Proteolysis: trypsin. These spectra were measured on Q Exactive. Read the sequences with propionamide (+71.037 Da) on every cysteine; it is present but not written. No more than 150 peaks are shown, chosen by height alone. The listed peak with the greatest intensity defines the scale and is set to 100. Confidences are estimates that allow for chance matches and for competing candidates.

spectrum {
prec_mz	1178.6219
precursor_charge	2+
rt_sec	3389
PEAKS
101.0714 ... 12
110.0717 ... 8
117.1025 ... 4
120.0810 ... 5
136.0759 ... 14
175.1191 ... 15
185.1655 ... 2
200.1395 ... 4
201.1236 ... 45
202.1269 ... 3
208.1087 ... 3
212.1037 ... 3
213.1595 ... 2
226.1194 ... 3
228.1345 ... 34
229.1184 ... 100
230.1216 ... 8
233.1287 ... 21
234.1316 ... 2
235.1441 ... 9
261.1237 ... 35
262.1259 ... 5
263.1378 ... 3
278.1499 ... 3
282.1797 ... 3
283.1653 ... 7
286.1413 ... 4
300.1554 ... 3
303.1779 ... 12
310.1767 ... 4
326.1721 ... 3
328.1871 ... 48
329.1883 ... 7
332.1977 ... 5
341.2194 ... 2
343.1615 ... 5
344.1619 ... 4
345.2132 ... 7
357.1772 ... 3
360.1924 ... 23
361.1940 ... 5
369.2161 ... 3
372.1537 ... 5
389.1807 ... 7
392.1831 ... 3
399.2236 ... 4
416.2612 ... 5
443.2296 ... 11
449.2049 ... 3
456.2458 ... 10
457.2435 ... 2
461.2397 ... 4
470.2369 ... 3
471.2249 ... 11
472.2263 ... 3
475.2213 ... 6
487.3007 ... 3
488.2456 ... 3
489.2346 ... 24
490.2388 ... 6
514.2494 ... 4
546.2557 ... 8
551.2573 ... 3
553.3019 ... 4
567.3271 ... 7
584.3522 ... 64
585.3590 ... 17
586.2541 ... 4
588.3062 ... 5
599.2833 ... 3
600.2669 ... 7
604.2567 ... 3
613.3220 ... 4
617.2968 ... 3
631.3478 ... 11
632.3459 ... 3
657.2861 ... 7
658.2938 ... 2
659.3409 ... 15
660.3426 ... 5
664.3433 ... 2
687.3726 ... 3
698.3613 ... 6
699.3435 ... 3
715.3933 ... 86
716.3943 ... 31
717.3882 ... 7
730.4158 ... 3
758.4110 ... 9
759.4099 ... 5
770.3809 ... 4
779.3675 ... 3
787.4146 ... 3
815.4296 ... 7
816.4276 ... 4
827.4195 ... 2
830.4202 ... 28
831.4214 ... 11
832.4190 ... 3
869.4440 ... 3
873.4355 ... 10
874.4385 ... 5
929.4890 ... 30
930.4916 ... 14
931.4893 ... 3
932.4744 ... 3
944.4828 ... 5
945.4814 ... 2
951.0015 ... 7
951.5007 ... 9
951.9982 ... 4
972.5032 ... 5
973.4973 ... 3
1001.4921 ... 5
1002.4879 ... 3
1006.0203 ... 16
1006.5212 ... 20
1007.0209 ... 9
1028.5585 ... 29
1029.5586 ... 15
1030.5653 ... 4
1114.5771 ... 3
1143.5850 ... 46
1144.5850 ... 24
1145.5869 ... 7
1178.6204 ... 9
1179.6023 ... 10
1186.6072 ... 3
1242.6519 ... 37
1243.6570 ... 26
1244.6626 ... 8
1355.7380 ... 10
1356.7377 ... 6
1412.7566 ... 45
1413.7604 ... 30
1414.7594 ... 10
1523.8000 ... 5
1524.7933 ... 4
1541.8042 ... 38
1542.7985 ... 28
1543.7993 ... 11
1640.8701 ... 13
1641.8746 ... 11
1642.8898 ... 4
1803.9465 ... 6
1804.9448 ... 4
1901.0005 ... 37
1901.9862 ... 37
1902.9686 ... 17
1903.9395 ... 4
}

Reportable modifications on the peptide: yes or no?
None.

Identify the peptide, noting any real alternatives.
- DLVQPYVEGLVDVVDMPAIQR, 0.99

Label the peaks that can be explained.
imm(Q) (101.0714) | imm(Y) (136.0759) | y(1) (175.1191) | int(LV-CO) (185.1655) | int(VQ-CO) (200.1395) | a(2) (201.1236) | a(2) iso1 (202.1269) | int(LV) (213.1595) | int(QP) (226.1194) | int(VQ) (228.1345) | b(2) (229.1184) | b(2) iso1 (230.1216) | int(PY-CO) (233.1287) | int(PY-CO) iso1 (234.1316) | int(YV-CO) (235.1441) | int(PY) (261.1237) | int(PY) iso1 (262.1259) | int(YV) (263.1378) | int(PAI) (282.1797) | int(VEG) (286.1413) | int(EGL) (300.1554) | y(2) (303.1779) | b(3)-H2O (310.1767) | b(3) (328.1871) | b(3) iso1 (329.1883) | int(LVQ) (341.2194) | int(PYV) (360.1924) | int(PYV) iso1 (361.1940) | int(QPY) (389.1807) | int(YVE) (392.1831) | int(VEGL) (399.2236) | y(3) (416.2612) | int(YVEG) (449.2049) | b(4) (456.2458) | y(4) (487.3007) | int(PYVE) (489.2346) | int(PYVE) iso1 (490.2388) | int(PYVEG) (546.2557) | b(5) (553.3019) | y(5)-NH3 (567.3271) | y(5) (584.3522) | y(5) iso1 (585.3590) | y(11)-NH3++ (613.3220) | int(PYVEGL) (659.3409) | int(PYVEGL) iso1 (660.3426) | y(6) (715.3933) | y(6) iso1 (716.3943) | b(7) (815.4296) | b(7) iso1 (816.4276) | y(7) (830.4202) | y(7) iso1 (831.4214) | y(7) iso2 (832.4190) | y(8) (929.4890) | y(8) iso1 (930.4916) | y(8) iso2 (931.4893) | b(8) (944.4828) | b(8) iso1 (945.4814) | y(17)++ (951.0015) | y(17)++ iso1 (951.5007) | y(17)++ iso2 (951.9982) | a(9) (973.4973) | b(9) (1001.4921) | b(9) iso1 (1002.4879) | y(18)-H2O++ (1006.0203) | y(18)-H2O++ iso1 (1006.5212) | y(18)-H2O++ iso2 (1007.0209) | y(9) (1028.5585) | y(9) iso1 (1029.5586) | y(9) iso2 (1030.5653) | b(10) (1114.5771) | y(10) (1143.5850) | y(10) iso1 (1144.5850) | y(10) iso2 (1145.5869) | p++ (1178.6204) | y(11) (1242.6519) | y(11) iso1 (1243.6570) | y(11) iso2 (1244.6626) | y(12) (1355.7380) | y(12) iso1 (1356.7377) | y(13) (1412.7566) | y(13) iso1 (1413.7604) | y(13) iso2 (1414.7594) | y(14)-H2O (1523.8000) | y(14)-H2O iso1 (1524.7933) | y(14) (1541.8042) | y(14) iso1 (1542.7985) | y(14) iso2 (1543.7993) | y(15) (1640.8701) | y(15) iso1 (1641.8746) | y(15) iso2 (1642.8898) | y(16) (1803.9465) | y(16) iso1 (1804.9448) | y(17) (1901.0005)

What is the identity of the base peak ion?
mz=229.1184; ion=b(2); description=the first 2 residues (DL), charge 1+

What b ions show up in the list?
b2, b3, b4, b5, b7, b8, b9 and b10.